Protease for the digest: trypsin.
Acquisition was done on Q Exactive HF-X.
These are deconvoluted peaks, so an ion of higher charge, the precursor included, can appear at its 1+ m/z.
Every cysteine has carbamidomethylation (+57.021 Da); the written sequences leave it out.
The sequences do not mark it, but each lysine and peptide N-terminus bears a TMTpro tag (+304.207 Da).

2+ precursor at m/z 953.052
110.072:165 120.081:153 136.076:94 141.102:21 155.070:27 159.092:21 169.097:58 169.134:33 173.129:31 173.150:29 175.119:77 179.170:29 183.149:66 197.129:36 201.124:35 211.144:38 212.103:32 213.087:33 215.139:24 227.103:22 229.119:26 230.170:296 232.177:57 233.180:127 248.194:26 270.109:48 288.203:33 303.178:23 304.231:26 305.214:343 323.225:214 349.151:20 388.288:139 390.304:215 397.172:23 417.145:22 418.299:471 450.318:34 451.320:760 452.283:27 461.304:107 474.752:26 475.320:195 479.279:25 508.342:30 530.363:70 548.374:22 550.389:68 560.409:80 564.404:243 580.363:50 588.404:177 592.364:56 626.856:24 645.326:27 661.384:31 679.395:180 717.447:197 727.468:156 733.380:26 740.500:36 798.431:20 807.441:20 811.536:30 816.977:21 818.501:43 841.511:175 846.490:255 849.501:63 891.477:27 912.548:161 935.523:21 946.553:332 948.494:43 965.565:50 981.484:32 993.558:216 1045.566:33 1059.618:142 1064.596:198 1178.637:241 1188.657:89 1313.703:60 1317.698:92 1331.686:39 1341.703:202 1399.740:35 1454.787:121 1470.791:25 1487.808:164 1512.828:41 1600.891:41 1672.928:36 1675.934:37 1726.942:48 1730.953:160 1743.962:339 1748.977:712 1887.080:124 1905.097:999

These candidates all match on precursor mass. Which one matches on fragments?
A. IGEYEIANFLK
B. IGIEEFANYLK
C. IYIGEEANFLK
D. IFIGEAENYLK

B

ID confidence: 99%
Identified fragments:
451.320: y_1
564.404: y_2
727.468: y_3
841.511: y_4
912.548: y_5
1059.618: y_6
1188.657: y_7
1317.698: y_8
1487.808: y_10
418.299: b_1
475.320: b_2
588.404: b_3
717.447: b_4
846.490: b_5
993.558: b_6
1064.596: b_7
1178.637: b_8
1341.703: b_9
1454.787: b_10
1470.791: y_10-NH3
390.304: a_1
560.409: a_3
818.501: a_5
965.565: a_6
1313.703: a_9
1905.097: p
349.151: internal ANY
120.081: imm F
136.076: imm Y
305.214: whole tag